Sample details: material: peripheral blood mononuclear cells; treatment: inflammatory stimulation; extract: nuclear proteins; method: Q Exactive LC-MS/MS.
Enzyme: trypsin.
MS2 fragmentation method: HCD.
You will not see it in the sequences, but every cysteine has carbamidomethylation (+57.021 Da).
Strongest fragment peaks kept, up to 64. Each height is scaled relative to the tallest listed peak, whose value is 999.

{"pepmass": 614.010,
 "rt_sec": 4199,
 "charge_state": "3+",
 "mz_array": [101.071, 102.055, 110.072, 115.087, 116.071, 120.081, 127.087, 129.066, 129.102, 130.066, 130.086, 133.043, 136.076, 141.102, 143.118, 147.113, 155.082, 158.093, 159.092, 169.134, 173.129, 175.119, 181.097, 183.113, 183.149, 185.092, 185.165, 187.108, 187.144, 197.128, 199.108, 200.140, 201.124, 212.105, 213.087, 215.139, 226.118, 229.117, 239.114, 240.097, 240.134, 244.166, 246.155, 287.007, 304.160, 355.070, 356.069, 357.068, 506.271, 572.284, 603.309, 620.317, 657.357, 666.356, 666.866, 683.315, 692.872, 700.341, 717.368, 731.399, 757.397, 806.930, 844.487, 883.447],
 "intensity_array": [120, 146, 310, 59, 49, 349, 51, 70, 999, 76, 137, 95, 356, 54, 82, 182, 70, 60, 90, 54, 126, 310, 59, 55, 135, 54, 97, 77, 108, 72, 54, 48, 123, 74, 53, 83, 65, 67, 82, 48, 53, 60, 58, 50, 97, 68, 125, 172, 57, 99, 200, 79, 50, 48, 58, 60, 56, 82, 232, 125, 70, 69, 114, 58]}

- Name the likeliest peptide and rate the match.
  #1 KVVESGGPEILKGLEER (99%)

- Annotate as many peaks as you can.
  102.06 immonium E, 158.09 y1-NH3, 175.12 y1, 304.16 y2, 603.31 y5, 657.36 b7, 692.87 y13(2+), 731.40 y6, 757.40 y14(2+), 806.93 y15(2+), 844.49 y7, 883.45 b9

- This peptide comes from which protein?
  HEAT repeat-containing protein 1 (HEATR1, Q9H583), residues 1533 to 1549.

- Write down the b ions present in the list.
  b7 and b9.

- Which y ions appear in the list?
  y1, y2, y5, y6, y7, y13, y14 and y15.

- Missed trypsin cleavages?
  Missed cleavages: 2; C-terminal to K1 and K12.